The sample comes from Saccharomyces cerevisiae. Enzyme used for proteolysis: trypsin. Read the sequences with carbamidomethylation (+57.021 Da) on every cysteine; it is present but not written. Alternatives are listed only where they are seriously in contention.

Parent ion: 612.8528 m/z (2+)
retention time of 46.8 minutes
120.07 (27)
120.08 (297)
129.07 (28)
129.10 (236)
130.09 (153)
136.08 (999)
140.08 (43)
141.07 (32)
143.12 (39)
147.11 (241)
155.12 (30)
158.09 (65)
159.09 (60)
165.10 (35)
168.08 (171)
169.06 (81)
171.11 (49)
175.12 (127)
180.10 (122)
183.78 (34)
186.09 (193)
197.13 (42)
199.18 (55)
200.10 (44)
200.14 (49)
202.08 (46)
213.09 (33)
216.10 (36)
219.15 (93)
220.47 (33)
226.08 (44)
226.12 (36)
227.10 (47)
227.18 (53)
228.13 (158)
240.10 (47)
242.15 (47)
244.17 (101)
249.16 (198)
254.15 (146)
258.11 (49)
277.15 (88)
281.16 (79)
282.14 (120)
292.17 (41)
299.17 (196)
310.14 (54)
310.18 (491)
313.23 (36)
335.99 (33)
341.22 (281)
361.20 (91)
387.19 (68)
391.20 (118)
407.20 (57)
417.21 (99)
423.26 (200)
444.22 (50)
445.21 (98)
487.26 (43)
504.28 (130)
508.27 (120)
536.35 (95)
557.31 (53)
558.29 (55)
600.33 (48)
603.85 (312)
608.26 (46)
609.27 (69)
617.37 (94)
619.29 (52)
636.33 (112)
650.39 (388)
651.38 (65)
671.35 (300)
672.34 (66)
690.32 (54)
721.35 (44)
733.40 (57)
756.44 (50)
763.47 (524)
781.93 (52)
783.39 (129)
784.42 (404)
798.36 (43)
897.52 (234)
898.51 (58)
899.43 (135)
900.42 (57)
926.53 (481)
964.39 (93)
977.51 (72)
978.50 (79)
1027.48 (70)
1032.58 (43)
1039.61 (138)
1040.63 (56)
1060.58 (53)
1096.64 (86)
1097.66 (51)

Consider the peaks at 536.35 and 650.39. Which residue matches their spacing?
The spacing of 114.04 matches asparagine (N), whose residue mass is 114.04.

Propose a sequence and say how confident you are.
QGIYLNLLYK
Est. probability: 0.99
Lower-ranked matches: none close

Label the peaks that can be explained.
ion	m/z
y1-H2O	129.10
y1-NH3	130.09
imm Y	136.08
int. GI-CO	143.12
y1	147.11
a2	158.09
b2-H2O	168.08
b2-NH3	169.06
int. GI	171.11
b2	186.09
int. LL-CO	199.18
int. LN-CO	200.14
int. LL	227.18
int. LN	228.13
int. IY-CO	249.16
int. IY	277.15
b3-H2O	281.16
b3-NH3	282.14
y2-H2O	292.17
b3	299.17
y2	310.18
int. LNL	341.22
int. YLN	391.20
y3	423.26
b4-H2O	444.22
b4-NH3	445.21
int. IYLN	504.28
y4	536.35
b5-H2O	557.31
b5-NH3	558.29
p-H2O++	603.85
y5	650.39
b6-H2O	671.35
b6-NH3	672.34
y6	763.47
b8-H2O	897.52
b8-NH3	898.51
y7	926.53
y8	1039.61
b9-H2O	1060.58
y9	1096.64

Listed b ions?
b2 and b3.

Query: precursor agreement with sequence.
Taking 612.8530 as the calculated m/z, the error equals -0.3 ppm.

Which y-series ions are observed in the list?
y1, y2, y3, y4, y5, y6, y7, y8 and y9.

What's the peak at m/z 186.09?
The peak at m/z 186.09 is b2: the first 2 residues (QG), charge 1+.